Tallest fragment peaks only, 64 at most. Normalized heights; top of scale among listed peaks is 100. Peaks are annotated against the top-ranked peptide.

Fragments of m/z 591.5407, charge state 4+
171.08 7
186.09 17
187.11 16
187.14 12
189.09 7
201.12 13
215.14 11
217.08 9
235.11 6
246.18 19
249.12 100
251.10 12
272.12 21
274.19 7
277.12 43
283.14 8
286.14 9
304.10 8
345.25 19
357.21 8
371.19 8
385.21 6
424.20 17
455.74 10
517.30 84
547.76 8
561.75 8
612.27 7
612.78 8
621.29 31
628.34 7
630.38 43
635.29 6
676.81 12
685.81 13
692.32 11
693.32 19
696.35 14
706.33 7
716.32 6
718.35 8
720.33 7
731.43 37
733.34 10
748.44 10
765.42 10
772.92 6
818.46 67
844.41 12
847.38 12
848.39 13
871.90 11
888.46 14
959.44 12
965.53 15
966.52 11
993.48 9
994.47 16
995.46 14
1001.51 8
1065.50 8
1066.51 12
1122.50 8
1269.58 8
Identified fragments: 249.12 -> a2, 517.30 -> y5, 818.46 -> y8, 277.12 -> b2, 630.38 -> y6, 731.43 -> y7, 272.12 -> GDV internal, 246.18 -> y2, 345.25 -> y3, 965.53 -> y9, 696.35 -> y18^3, 187.14 -> TI-CO internal, 215.14 -> TI internal, 217.08 -> TD internal, 286.14 -> IGD internal, 357.21 -> y7-H2O^2, 171.08 -> ST-H2O internal, 189.09 -> ST internal, 385.21 -> IGDV internal, 635.29 -> b16^3, 235.11 -> FS internal
What it could be: {"FETDDDRLKDYFSTIGDVVK": 0.99}
PTMs: none | Matched intensity: 53% | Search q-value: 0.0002 | Protein: RRM domain-containing protein (pdam_00004121, A0A3M6UCA4) | Order taken from the database: F1-E2, T3-Y11, V19-K20

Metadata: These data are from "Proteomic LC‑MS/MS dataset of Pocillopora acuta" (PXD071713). The sample comes from Pocillopora acuta. Cleavage enzyme: trypsin. Instrument: Q Exactive HF; fragmentation: HCD.